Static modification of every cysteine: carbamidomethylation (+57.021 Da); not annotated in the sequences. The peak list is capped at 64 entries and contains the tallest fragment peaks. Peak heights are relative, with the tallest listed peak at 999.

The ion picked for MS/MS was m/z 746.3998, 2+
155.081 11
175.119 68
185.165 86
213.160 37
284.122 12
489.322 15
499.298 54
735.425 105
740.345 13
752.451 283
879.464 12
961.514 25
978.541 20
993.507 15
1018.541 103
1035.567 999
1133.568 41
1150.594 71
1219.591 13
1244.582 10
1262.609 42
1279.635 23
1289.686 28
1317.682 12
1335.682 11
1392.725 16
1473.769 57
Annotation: 155.081 (int GP); 175.119 (y1); 185.165 (a2); 213.160 (b2); 284.122 (int GPE); 499.298 (y4); 735.425 (y6-NH3); 740.345 (b7); 752.451 (y6); 961.514 (y8-NH3); 978.541 (y8); 993.507 (b9); 1018.541 (y9-NH3); 1035.567 (y9); 1133.568 (y10-NH3); 1150.594 (y10); 1262.609 (y11-NH3); 1279.635 (y11); 1289.686 (a12); 1317.682 (b12); 1392.725 (y12)
Sequence: VIEDGPEPRPNLR (firm, 99%)
Formula: C64H106N20O21 | Explained intensity: 95% | Cleavages seen: 8 of 12 | Observed mass: 1490.785 Da | Order not fixed by the main ion series: P6-E7, P8-R9, P10-L12

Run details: For digestion, trypsin was used. Measured on Orbitrap Fusion Lumos.